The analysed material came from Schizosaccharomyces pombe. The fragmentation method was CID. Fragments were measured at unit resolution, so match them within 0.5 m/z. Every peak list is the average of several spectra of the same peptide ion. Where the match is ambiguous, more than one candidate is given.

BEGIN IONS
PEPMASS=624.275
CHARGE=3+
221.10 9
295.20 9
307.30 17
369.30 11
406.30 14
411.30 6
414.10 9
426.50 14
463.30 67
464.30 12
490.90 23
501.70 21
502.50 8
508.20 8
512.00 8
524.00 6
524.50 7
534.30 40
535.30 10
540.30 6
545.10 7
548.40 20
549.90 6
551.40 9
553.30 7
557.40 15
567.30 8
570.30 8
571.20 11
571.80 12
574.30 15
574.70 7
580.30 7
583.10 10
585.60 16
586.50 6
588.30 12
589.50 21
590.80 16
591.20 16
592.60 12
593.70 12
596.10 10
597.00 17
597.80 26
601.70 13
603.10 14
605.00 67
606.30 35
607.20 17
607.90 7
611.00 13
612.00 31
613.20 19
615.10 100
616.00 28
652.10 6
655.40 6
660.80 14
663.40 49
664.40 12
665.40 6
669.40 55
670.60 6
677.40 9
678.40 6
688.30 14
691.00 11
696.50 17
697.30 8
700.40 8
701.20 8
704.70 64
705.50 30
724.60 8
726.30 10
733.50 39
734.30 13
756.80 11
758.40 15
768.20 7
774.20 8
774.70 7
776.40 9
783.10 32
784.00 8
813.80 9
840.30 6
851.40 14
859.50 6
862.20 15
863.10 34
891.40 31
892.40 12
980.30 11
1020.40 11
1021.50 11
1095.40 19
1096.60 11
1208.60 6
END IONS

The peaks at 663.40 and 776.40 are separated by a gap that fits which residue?
The gap comes to 113.00. The residue that fits is leucine or isoleucine (L/I), residue mass 113.08.

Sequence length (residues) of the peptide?
The peptide is 15 residues long.

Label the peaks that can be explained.
307.30 [y2 +C(cam)K]; 406.30 [y3 +V]; 463.30 [y4 +G]; 534.30 [y5 +A]; 663.40 [y6 +E]; 776.40 [y7 +I]; 891.40 [y8 +D]; 1020.40 [y9 +E]; 592.60 [y10(2+) +Y]; 414.10 [b3 +HYI]; 574.30 [b4 +C(cam)]; 688.30 [b5 +N]; 851.40 [b6 +Y]; 426.50 [b6(2+)]; 980.30 [b7 +E]; 490.90 [b7(2+)]; 1095.40 [b8 +D]; 548.40 [b8(2+)]; 1208.60 [b9 +I]; 605.00 [b9(2+)]; 669.40 [b10(2+) +E]; 704.70 [b11(2+) +A]; 733.50 [b12(2+) +G]; 783.10 [b13(2+) +V]; 863.10 [b14(2+) +C(cam)]; 464.30 [y4+i]; 535.30 [y5+i]; 664.40 [y6+i]; 892.40 [y8+i]; 1096.60 [b8+i]

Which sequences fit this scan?
- HYIC(cam)NYEDIEAGVC(cam)K | firm

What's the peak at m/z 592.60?
The peak at m/z 592.60 is assigned to y10(2+), which represents the last 10 residues (YEDIEAGVCK), charge 2+.